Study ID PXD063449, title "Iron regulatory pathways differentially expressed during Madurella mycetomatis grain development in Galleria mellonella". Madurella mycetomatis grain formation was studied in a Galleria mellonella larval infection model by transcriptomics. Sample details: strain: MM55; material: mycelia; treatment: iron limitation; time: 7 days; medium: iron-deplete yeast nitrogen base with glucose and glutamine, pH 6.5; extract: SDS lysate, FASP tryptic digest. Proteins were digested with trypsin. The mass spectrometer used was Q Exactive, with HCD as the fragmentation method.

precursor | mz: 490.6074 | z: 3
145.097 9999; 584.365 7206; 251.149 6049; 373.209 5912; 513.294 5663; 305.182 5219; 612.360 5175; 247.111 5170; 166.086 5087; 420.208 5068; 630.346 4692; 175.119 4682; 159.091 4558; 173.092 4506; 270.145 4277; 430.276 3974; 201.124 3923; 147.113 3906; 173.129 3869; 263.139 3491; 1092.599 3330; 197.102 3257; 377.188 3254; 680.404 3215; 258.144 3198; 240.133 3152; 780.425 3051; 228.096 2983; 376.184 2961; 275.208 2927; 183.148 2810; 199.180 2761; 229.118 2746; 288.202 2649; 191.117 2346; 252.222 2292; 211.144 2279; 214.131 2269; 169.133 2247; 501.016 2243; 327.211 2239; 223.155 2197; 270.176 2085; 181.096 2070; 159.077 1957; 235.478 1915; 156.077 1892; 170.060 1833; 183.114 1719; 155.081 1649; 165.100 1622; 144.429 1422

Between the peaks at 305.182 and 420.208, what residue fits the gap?
Taking the difference yields 115.026, in agreement with aspartate (D), residue mass 115.027.

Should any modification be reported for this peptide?
No.

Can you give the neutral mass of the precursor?
Take the m/z, subtract 1.00728, multiply what remains by 3, and you get 1468.800 Da.

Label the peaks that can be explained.
147.11 = y(1), 159.09 = imm(W), 197.10 = b(2)-NH3, 214.13 = b(2), 258.14 = y(5)-H2O^2, 305.18 = y(3), 327.21 = b(3), 420.21 = y(4), 513.29 = b(4), 584.37 = a(5), 612.36 = b(5), 630.35 = y(6)

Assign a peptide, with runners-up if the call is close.
GRIWVIDPIDGTK [0.99]

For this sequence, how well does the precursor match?
The expected m/z is 490.6085, making the error -2.3 ppm.